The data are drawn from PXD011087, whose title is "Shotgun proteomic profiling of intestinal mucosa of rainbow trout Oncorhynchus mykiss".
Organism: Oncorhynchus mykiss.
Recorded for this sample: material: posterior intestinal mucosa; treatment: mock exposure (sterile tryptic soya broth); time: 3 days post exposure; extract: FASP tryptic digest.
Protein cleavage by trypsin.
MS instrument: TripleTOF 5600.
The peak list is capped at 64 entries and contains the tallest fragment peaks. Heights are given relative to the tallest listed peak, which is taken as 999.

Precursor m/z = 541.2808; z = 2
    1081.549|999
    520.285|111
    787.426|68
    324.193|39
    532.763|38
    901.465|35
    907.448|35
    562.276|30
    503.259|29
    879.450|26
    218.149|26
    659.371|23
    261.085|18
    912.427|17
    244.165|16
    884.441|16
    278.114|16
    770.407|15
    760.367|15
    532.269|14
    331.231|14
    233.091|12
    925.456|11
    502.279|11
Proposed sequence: YNQRPTFR - confident
Intensity explained: 90%
Bonds covered: 4 of 7
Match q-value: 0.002
Precursor neutral mass: 1080.547 Da
Residues the ladder does not order: Y1-N2, Q3-R4, P5-T6
Assignments:
520.29	y4
278.11	b2
562.28	b4
760.37	b6
907.45	b7
502.28	y4-H2O
503.26	y4-NH3
659.37	y5-NH3
787.43	y6-NH3
901.47	y7-NH3
261.09	b2-NH3
879.45	a7
532.27	prec-H2O 2+
532.76	prec-NH3 2+
1081.55	prec